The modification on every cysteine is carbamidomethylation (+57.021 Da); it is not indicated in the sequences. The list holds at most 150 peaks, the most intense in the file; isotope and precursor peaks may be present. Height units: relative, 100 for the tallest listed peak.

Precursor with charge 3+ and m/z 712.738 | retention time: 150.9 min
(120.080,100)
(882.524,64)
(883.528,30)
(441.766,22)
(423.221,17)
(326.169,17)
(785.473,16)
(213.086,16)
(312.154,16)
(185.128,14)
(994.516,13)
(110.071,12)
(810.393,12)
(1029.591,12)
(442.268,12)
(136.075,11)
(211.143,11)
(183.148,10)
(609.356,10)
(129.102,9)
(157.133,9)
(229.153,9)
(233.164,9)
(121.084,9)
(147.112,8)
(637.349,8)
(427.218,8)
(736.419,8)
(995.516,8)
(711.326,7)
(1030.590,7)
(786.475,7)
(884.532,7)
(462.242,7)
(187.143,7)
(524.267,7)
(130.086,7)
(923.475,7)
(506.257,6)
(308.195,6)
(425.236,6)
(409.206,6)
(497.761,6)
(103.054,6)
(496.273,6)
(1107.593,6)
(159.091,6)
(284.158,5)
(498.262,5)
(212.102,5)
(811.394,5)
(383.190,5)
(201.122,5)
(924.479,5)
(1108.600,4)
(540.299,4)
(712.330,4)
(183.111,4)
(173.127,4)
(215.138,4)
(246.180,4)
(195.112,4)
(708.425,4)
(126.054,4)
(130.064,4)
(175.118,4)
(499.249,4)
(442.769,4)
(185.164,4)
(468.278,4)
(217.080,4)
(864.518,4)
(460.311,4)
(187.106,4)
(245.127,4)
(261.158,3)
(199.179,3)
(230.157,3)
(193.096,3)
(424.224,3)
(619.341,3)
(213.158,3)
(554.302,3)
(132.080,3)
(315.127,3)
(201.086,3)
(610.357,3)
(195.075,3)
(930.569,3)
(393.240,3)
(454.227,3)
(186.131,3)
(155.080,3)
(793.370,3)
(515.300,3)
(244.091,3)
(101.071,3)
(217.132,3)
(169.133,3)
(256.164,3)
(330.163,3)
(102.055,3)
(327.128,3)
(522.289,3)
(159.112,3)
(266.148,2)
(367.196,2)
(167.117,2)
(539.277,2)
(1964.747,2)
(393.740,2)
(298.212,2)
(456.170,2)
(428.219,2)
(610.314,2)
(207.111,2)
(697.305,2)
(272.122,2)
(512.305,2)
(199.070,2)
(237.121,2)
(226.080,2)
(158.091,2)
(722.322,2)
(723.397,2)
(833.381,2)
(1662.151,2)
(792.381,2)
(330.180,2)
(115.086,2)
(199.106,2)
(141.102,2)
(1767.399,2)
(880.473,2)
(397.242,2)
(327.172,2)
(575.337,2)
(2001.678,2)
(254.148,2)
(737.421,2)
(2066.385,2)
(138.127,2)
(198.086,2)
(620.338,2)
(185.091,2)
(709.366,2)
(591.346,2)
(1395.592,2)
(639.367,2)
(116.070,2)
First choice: LAAENPDVLALFPPLDTLVK
Match confidence: confident, 99%
Mods: none
Formula: C100H162N22O29
Backbone bonds with an ion: 13 of 19
Source protein: Bm7169, isoform g; Bm7169, isoform h (Bm7169, A0A4E9FUD2)
Organism: Brugia malayi
Order not fixed by the main ion series: L1-A2, E4-N5, P6-V8, P14-L15, T17-L18
Assigned peaks: 147.112 -> y1 +K, 246.180 -> y2 +V, 460.311 -> y4 +TL, 575.337 -> y5 +D, 785.473 -> y7 +PL, 393.240 -> y7²⁺, 882.524 -> y8 +P, 441.766 -> y8²⁺, 1029.591 -> y9 +F, 515.300 -> y9²⁺, 185.128 -> b2 +LA, 256.164 -> b3 +A, 499.249 -> b5 +EN, 810.393 -> b8 +PDV, 923.475 -> b9 +L, 994.516 -> b10 +A, 1107.593 -> b11 +L, 129.102 -> y1-H2O, 130.086 -> y1-NH3, 229.153 -> y2-NH3, 864.518 -> y8-H2O, 167.117 -> b2-H2O, 367.196 -> b4-H2O, 792.381 -> b8-H2O, 793.370 -> b8-NH3, 157.133 -> a2, 183.148 -> int PL-CO, 185.091 -> int PD-CO, 185.164 -> int VL-CO, 187.143 -> int TL-CO, 195.112 -> int PP, 199.070 -> int DT-H2O, 201.086 -> int AE, 211.143 -> int PL, 212.102 -> int NP, 213.086 -> int PD, 213.158 -> int VL, 215.138 -> int TL, 217.080 -> int DT, 217.132 -> int FP-CO, 226.080 -> int EN-H2O, 233.164 -> int LF-CO, 244.091 -> int EN, 245.127 -> int FP, 261.158 -> int LF, 272.122 -> int AAE, 298.212 -> int LAL, 308.195 -> int PPL, 312.154 -> int PDV, 315.127 -> int AEN, 326.169 -> int PLD, 327.128 -> int NPD, 330.163 -> int LDT, 423.221 -> int PPLD, 425.236 -> int PDVL, 427.218 -> int PLDT, 456.170 -> int ENPD, 496.273 -> int PDVLA, 524.267 -> int PPLDT, 540.299 -> int PLDTL, 609.356 -> int PDVLAL, 637.349 -> int PPLDTL, 639.367 -> int PLDTLV, 102.055 -> imm E, 120.080 -> imm F, 121.084 -> imm F+i, 186.131 -> b2+i, 230.157 -> y2-NH3+i, 327.172 -> int PLD+i, 393.740 -> y7²⁺+i, 424.224 -> int PPLD+i, 428.219 -> int PLDT+i, 442.268 -> y8²⁺+i, 442.769 -> y8²⁺+2i, 610.357 -> int PDVLAL+i, 786.475 -> y7+i, 811.394 -> b8+i, 883.528 -> y8+i, 884.532 -> y8+2i, 924.479 -> b9+i, 995.516 -> b10+i, 1030.590 -> y9+i, 1108.600 -> b11+i

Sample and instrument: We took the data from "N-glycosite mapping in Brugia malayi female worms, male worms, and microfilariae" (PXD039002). In terms of species, the sample is from Brugia malayi. The sample: material: microfilariae; time: microfilariae; treatment: PNGase F deglycosylation in 18O water; extract: total tryptic peptides (no enrichment). Digestion was done with trypsin. Spectra from Q Exactive, fragmentation method HCD.